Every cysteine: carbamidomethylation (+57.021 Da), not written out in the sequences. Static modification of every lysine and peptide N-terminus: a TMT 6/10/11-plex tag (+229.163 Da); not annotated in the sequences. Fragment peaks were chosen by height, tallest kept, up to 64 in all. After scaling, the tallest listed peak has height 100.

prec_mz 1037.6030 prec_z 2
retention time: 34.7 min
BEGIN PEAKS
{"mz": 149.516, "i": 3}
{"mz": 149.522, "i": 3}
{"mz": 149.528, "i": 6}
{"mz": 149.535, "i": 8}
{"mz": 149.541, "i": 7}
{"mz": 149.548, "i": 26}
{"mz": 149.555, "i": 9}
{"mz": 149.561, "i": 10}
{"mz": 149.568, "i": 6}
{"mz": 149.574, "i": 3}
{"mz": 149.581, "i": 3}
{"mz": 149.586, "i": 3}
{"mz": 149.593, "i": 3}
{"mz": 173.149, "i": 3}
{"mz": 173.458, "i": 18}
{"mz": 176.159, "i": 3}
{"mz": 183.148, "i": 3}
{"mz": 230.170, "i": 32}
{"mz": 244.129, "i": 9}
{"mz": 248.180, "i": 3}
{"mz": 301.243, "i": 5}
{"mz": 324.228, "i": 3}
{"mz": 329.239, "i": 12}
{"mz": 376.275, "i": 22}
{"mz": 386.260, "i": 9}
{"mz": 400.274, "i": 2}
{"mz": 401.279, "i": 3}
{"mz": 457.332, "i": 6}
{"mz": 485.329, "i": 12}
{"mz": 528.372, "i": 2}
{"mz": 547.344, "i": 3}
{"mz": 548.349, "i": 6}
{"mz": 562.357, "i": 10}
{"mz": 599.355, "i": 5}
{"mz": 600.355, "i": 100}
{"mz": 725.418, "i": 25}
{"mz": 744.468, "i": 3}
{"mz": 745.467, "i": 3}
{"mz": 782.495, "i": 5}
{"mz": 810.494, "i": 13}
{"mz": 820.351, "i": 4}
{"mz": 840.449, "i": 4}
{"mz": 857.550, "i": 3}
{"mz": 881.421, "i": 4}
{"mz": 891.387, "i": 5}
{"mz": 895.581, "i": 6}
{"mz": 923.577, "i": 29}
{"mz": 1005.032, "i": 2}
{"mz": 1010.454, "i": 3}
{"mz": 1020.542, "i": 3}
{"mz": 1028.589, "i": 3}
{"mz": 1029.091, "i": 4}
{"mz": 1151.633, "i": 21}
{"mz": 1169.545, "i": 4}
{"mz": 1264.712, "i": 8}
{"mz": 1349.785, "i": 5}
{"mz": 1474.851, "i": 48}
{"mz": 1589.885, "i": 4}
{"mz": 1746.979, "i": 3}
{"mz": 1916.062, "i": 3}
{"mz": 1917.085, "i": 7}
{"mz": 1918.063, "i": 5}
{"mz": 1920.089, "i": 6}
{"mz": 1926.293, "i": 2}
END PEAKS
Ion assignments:
  600.36 b4
  1474.85 y10
  230.17 tag ion
  923.58 b7
  725.42 y3
  376.28 y1
  1151.63 y7
  810.49 b6
  329.24 b1
  485.33 b3
  562.36 y2
  386.26 b2
  1264.71 y8
  895.58 a7
  457.33 a3
  782.50 a6
  301.24 a1
  1349.79 b11
  1029.09 precursor-17^2+
  1589.89 y11
  840.45 y4
  1020.54 y6-18
  1028.59 precursor-18^2+
  324.23 internal-PLI
Proposed sequence: VGVDPLIIPTDYWK
How sure: high
Formula: C94[13C]8H158N18[15N]2O25
Theoretical neutral mass: 2073.1916 Da
Mass error: -0.1 ppm
Source protein: Xaa-Pro aminopeptidase 1 (XPNPEP1, Q9NQW7)
Observed mass: 2073.191 Da
Stretches of unproven order: P5-L6, I8-T10

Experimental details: Sample origin: Homo sapiens. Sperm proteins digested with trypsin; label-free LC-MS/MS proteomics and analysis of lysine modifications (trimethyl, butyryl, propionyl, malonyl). Sample conditions: material: sperm from semen; clinical group: normal. Proteolysis: trypsin. Fragmentation: HCD; instrument: Orbitrap Fusion.